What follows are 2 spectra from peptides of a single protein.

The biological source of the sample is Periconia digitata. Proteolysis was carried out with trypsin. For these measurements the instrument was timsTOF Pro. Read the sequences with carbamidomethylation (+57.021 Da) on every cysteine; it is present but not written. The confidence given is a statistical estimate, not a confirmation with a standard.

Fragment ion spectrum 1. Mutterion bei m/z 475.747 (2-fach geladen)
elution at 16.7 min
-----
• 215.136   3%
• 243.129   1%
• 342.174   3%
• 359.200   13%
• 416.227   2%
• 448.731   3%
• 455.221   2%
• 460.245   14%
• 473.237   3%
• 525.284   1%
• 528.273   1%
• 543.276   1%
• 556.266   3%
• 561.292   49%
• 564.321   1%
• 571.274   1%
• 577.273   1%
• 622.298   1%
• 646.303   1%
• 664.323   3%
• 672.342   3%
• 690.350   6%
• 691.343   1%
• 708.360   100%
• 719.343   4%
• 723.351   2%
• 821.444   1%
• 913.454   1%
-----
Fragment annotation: 359.200: y3; 460.245: y4; 561.292: y5; 708.360: y6; 821.444: y7; 243.129: b2; 342.174: y3-NH3; 690.350: y6-H2O; 473.237: b4-H2O; 215.136: a2
Possible peptides:
1) EIFTTPSR (99%)

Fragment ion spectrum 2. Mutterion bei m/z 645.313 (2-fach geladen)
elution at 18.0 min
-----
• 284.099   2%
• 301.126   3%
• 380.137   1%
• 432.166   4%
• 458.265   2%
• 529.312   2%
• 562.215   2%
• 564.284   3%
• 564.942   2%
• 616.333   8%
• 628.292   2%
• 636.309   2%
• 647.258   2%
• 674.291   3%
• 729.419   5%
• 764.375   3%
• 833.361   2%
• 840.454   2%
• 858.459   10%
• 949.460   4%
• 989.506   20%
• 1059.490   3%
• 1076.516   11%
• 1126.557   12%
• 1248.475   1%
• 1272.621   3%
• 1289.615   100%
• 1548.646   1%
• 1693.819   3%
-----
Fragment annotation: 458.265: y4; 616.333: y6; 729.419: y7; 858.459: y8; 989.506: y9; 1126.557: y10; 301.126: b2; 432.166: b3; 674.291: b5; 840.454: y8-H2O; 636.309: p-H2O++; 1289.615: p
Possible peptides:
1) YHMEISAPVSR (99%)

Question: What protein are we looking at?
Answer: NADPH--cytochrome P450 reductase (cprA, A0A9W4XST6).

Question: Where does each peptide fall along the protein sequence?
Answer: EIFTTPSR (289-296), YHMEISAPVSR (371-381).

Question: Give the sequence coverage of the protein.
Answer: A total of 19 of 696 residues (3%).